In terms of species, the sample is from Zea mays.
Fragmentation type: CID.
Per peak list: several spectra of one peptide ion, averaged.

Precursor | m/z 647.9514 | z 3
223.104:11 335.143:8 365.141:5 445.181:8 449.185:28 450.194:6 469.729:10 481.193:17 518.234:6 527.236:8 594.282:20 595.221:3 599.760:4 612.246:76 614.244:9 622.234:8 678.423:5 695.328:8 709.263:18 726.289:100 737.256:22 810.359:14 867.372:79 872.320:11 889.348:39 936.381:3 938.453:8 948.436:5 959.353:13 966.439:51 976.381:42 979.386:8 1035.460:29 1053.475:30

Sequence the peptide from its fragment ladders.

The neutral mass calculated from the precursor m/z 647.9514 and charge 3+ is 1940.832 Da.

y ions, from the C-terminus, starting at water plus a proton (19.018):
y(n) 335.143: +316.125 = an unresolved gap
y(n) 449.185: +114.042 = N
y(n) 612.246: +163.061 = Y
y(n) 726.289: +114.043 = N
y(n) 889.348: +163.059 = Y
y(n) 976.381: +87.033 = S
Whole peptide (MH+) minus the last y ion: 965.46 = an unresolved gap

Reading the b ions from the N-terminus, with a proton (1.007) as the start:
b(n) 481.193: +480.186 = an unresolved gap
b(n) 594.282: +113.089 = L/I
b(n) 695.328: +101.046 = T
b(n) 810.359: +115.031 = D
b(n) 867.372: +57.013 = G
b(n) 966.439: +99.067 = V
b(n) 1053.475: +87.036 = S

Result: <gap 480.186>LTDGVSYNYN<gap 316.125>, incomplete where a mass is shown. Leu and Ile weigh the same, so both are written L.

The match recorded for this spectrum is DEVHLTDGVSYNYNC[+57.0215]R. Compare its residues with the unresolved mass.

DEVH weighs 480.197, for the gap of 480.186.
C[+57.0215]R weighs 316.132, for the gap of 316.125.
Whole peptide: calculated 1940.832 Da, measured 1940.832.

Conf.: very high
Peak assignments:
y2: 335.143
int. SYN: 365.141
y6(2+): 445.181
y3: 449.185
y3+i: 450.194
b4: 481.193
b10-H2O(2+): 518.234
b10(2+): 527.236
b5: 594.282
y4-NH3: 595.221
b11-H2O(2+): 599.760
y4: 612.246
b6: 695.328
y5-NH3: 709.263
y5: 726.289
b7: 810.359
b8: 867.372
y6-NH3: 872.320
y6: 889.348
a9: 938.453
b9-H2O: 948.436
y7-NH3: 959.353
b9: 966.439
y7: 976.381
b10-H2O: 1035.460
b10: 1053.475